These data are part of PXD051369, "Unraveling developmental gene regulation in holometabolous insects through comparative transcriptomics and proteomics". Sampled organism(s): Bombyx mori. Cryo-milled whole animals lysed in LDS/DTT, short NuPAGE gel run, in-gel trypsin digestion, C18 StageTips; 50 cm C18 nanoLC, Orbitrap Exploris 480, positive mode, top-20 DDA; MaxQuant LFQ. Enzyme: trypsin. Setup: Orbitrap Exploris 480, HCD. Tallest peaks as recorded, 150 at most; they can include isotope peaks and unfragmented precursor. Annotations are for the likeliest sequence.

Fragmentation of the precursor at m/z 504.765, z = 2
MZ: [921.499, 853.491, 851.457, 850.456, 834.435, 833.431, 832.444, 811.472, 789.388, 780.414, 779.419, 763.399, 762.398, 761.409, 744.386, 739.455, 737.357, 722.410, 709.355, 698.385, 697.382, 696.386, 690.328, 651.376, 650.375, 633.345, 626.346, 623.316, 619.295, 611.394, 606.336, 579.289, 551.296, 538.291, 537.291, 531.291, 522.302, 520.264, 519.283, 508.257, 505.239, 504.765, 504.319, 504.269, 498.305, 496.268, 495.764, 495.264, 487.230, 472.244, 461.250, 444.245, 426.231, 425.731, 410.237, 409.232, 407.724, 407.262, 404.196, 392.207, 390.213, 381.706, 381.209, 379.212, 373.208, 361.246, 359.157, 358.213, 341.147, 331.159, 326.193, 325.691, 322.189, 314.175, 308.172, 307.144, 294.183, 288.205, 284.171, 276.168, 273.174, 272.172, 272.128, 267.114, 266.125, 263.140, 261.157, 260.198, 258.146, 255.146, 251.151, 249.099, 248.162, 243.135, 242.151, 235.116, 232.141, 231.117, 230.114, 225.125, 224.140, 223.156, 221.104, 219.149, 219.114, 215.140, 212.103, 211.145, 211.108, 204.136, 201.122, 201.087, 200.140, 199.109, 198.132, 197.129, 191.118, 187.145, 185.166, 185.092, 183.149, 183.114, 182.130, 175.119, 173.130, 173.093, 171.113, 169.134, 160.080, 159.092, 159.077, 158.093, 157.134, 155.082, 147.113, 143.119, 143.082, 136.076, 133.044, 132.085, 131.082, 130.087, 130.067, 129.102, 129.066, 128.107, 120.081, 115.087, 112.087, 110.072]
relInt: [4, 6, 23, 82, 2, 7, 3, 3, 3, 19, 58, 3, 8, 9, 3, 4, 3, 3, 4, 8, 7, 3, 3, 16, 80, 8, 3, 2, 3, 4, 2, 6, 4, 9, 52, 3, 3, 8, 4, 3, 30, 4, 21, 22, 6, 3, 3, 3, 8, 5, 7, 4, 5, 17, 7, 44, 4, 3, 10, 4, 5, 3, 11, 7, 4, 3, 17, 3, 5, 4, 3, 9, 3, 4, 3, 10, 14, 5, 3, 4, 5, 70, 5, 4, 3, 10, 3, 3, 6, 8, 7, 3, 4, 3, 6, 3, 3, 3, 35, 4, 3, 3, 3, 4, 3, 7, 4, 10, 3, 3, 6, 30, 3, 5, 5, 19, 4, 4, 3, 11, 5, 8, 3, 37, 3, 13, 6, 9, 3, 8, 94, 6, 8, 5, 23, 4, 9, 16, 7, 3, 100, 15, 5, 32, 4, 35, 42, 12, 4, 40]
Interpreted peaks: immonium H 110.072, immonium R-NH3 112.087, internal AA-CO 115.087, a2 131.082, a2+i 132.085, internal AA 143.082, y1-NH3 158.093, b2 159.077, b2+i 160.080, internal AE-CO 173.093, y1 175.119, internal AE 201.087, b3-H2O 212.103, internal EL-CO 215.140, internal EL-H2O 225.125, b3 230.114, b3+i 231.117, internal LQ 242.151, internal EL 243.135, y2-NH3 255.146, internal QH 266.125, y2 272.172, y2+i 273.174, internal AEL 314.175, y5²⁺ 325.691, y5²⁺+i 326.193, b4-H2O 341.147, b4 359.157, internal LQH 379.212, y6-H2O²⁺ 381.209, y6²⁺ 390.213, y3-NH3 392.207, y3 409.232, y3+i 410.237, y7²⁺ 425.731, y7²⁺+i 426.231, a5 444.245, y8²⁺ 461.250, b5 472.244, p-H2O²⁺ 495.764, p-H2O²⁺+i 496.268, p²⁺ 504.765, internal ELQH 508.257, y4-H2O 519.283, y4-NH3 520.264, y4 537.291, y4+i 538.291, y5-NH3 633.345, y5 650.375, y5+i 651.376, b7 737.357, y6-H2O 761.409, y6-NH3 762.398, y6-NH3+i 763.399, y6 779.419, y7-H2O 832.444, y7-NH3 833.431, y7-NH3+i 834.435, y7 850.456, y7+i 851.457, y8 921.499
Best match: SAAELQHPR (0.99)
Elemental formula: C42H69N15O14 | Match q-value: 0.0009 | Precursor neutral mass: 1007.515 Da